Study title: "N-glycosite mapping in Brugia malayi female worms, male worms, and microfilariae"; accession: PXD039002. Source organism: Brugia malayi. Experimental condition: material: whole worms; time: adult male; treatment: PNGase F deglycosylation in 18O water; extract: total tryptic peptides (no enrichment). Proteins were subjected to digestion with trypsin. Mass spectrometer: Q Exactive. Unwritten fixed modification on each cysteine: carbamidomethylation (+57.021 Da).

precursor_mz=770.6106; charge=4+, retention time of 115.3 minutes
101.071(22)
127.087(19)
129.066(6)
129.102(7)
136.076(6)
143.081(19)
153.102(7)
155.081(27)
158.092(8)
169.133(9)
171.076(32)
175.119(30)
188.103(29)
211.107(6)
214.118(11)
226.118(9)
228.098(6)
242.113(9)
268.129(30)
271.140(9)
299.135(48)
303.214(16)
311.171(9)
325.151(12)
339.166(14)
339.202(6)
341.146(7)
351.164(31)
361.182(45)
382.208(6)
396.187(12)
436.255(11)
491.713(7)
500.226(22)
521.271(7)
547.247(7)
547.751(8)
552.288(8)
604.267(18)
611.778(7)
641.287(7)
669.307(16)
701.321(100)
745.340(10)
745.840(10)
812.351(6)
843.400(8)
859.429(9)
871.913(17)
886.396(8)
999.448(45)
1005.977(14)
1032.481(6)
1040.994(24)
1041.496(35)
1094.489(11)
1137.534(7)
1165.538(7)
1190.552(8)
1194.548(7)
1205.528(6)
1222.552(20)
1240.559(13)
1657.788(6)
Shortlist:
#1 AGPP[Oxidation]GRP[Oxidation]GNSGNAGPP[Oxidation]GPVGPP[Oxidation]GAP[Oxidation]GQPGADGER (0.70)
#2 another sequence or form (0.30)
Measured neutral mass: 3078.413 Da
Peak labels:
101.071 a2
127.087 int. GP-CO
129.066 b2
143.081 int. P[Oxidation]G-CO
155.081 int. GP
158.092 y1-NH3
171.076 int. P[Oxidation]G
175.119 y1
211.107 int. PP[Oxidation]
226.118 b3
242.113 int. P[Oxidation]GA
268.129 int. GPP[Oxidation]
299.135 int. P[Oxidation]GQ
311.171 a4
325.151 int. GPP[Oxidation]G
339.166 b4
341.146 int. PGAD
351.164 y7^2
361.182 y3
396.187 b5
491.713 y10-NH3^2
500.226 y10^2
521.271 int. PP[Oxidation]GPVG
547.247 y5
547.751 b12^2
552.288 b6
604.267 y6
611.778 b14^2
669.307 y14^2
701.321 y7
745.340 b17^2
745.840 b17^2 13C
812.351 y8-NH3
843.400 b19^2
871.913 b20^2
886.396 y9
999.448 y10
1032.481 b24-NH3^2
1040.994 b24^2
1041.496 b24^2 13C
1094.489 b12
1137.534 a13
1165.538 b13
1205.528 b14-NH3
1222.552 b14
1240.559 y13